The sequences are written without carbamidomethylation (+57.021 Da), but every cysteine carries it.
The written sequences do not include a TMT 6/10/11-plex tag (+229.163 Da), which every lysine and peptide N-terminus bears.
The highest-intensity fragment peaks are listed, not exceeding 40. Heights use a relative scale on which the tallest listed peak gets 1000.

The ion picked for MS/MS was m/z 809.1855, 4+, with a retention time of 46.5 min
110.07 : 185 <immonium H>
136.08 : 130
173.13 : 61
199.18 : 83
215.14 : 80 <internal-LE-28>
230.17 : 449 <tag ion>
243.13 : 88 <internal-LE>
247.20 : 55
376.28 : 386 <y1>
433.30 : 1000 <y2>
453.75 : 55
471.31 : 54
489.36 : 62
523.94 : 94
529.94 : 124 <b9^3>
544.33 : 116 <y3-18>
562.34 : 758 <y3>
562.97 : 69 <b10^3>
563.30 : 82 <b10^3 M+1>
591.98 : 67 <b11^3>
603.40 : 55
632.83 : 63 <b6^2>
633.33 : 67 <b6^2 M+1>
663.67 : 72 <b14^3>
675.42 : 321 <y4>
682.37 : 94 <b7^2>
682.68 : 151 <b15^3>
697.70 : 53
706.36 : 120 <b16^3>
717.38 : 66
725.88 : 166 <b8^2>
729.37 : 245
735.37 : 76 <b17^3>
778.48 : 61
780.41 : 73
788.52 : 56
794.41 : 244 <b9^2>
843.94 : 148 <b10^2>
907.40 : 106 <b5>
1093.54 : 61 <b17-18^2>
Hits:
1. W(diox)NTEDKVSHVSTGGGASLELLEGK, probability 85%
2. anything else, probability 15%
Modified residues: dioxidation on W1; Monoisotopic mass: 3232.7184 Da; Matched intensity: 81%; Cleavages seen: 15 of 23; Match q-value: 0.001; Protein: Phosphoglycerate kinase 1 (Pgk1, P09411); Location: 383-406; Organism: Mus musculus; Residues the ladder does not order: W1-D5, T12-G14, L18-L20

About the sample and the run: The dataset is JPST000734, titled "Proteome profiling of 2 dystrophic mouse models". Taxon: Mus musculus. Recorded for this sample: strain: C57BL/6 background; material: tibialis anterior muscle; health: mixed: healthy and Duchenne muscular dystrophy models; multiplexed genotypes: wild type, mdx, mdx52 (3 mice each); fraction: IEF fraction 72. The peptides come from proteins digested with trypsin. Spectra were acquired by HCD fragmentation; the instrument was Q Exactive.